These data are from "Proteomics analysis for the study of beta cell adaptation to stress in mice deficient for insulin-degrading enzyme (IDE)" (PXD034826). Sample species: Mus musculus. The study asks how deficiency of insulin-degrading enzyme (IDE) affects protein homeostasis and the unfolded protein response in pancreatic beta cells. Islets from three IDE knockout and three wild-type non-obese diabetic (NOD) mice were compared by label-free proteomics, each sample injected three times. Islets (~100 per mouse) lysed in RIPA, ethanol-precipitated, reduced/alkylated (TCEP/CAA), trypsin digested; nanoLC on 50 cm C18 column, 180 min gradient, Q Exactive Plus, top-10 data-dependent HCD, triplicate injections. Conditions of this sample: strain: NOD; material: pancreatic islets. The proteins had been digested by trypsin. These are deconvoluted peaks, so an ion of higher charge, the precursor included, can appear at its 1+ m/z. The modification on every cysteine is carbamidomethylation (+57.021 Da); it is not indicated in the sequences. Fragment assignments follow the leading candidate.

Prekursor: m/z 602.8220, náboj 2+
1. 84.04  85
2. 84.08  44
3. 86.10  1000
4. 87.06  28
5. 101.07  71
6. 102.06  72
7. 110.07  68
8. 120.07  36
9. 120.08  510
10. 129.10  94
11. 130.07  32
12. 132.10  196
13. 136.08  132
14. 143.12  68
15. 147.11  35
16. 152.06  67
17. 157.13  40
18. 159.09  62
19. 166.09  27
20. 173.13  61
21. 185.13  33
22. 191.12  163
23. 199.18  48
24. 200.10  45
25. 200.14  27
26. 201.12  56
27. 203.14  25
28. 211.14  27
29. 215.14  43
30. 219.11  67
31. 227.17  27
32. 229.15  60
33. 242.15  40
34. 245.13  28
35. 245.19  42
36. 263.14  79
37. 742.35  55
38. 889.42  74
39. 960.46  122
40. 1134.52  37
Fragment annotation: 132.10 -> y1 +L, 245.19 -> y2 +L, 219.11 -> b2 +AF, 889.42 -> b8, 960.46 -> b9 +A, 227.17 -> y2-H2O, 191.12 -> a2, 157.13 -> internal-AL-CO, 185.13 -> internal-AL, 84.04 -> immonium E-H2O, 86.10 -> immonium L/I, 102.06 -> immonium E, 110.07 -> immonium H, 120.08 -> immonium F
Likeliest peptide: AFGFSHLEALL
Match probability: 0.55
Neutral mass: 1203.629 Da